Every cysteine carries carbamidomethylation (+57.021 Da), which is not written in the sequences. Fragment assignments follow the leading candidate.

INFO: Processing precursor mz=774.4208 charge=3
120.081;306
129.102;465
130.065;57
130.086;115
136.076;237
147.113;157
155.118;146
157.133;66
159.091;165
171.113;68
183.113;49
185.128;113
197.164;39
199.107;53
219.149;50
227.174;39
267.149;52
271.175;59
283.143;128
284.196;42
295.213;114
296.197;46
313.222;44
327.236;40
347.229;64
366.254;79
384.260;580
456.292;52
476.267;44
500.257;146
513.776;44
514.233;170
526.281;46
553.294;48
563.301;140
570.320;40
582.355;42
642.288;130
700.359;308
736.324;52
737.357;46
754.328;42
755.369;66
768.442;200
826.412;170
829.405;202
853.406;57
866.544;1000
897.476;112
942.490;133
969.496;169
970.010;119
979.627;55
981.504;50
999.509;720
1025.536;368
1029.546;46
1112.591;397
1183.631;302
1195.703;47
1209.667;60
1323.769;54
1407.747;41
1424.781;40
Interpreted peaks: [(147.11, "y(1)+"), (347.23, "y(3)+"), (476.27, "y(4)+"), (563.30, "y(5)+"), (700.36, "y(6)+"), (829.41, "y(7)+"), (942.49, "y(8)+"), (999.51, "y(9)+"), (500.26, "y(9)++"), (1112.59, "y(10)+"), (1183.63, "y(11)+"), (1424.78, "y(13)+"), (969.50, "y(17)++"), (313.22, "b(3)+"), (384.26, "b(4)+"), (582.36, "b(6)+"), (768.44, "b(7)+"), (897.48, "b(8)+"), (1025.54, "b(9)+"), (1209.67, "b(11)+"), (129.10, "y(1)-H2O+"), (130.09, "y(1)-NH3+"), (981.50, "y(9)-H2O+"), (1407.75, "y(13)-NH3+"), (183.11, "b(2)-NH3+"), (295.21, "b(3)-H2O+"), (296.20, "b(3)-NH3+"), (366.25, "b(4)-H2O+"), (1029.55, "b(19)-H2O++"), (157.13, "int. AL-CO"), (171.11, "int. LG"), (185.13, "int. AL"), (199.11, "int. PT"), (284.20, "int. LGL"), (514.23, "int. PTWE"), (642.29, "int. PTWEQ"), (755.37, "int. PTWEQL"), (159.09, "imm(W)")]
Rank 1: KALAPTWEQLALGLEHSETVK 0.99
Theoretical neutral mass: 2320.2427 Da; Precursor error: -0.9 ppm; Share of listed intensity explained: 67%; Source protein: Thioredoxin domain-containing protein 5 (TXNDC5, Q8NBS9); Position in protein: 221-241; Neutral mass: 2320.241 Da; Stretches of unproven order: K1-L3, P5-T6, T19-V20

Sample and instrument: The sample was prepared from Homo sapiens. Fragmentation by HCD.